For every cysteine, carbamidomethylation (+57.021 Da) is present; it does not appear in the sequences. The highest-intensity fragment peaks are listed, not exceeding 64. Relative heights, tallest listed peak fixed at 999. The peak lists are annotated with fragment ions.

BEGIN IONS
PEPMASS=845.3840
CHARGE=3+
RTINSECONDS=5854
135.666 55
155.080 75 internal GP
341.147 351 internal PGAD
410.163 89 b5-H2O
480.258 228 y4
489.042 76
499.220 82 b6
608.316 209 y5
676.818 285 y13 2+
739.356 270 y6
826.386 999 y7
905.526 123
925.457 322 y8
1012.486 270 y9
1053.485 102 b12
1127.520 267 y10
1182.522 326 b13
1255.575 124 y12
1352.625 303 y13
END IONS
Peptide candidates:
#1 GDPTGAGPEASLEPGADSVSMQAFSR	90%
Mods: none | Calculated monoisotopic mass: 2533.1391 Da | Precursor error: -3.5 ppm | Explained intensity: 94% | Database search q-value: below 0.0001 | Protein match: RNA-binding protein 10 (RBM10, P98175) | Residues: 473-498 | Residues whose order the peaks leave open: G1-A6, G7-L12, G15-A16, A23-R26

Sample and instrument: Species of origin: Homo sapiens. The sample: strain: HepG2; material: cell lysate; extract: anti-Flag pull-down; time: 24 h after adenovirus. The sample was digested using trypsin. Data were collected with HCD fragmentation on Orbitrap Fusion.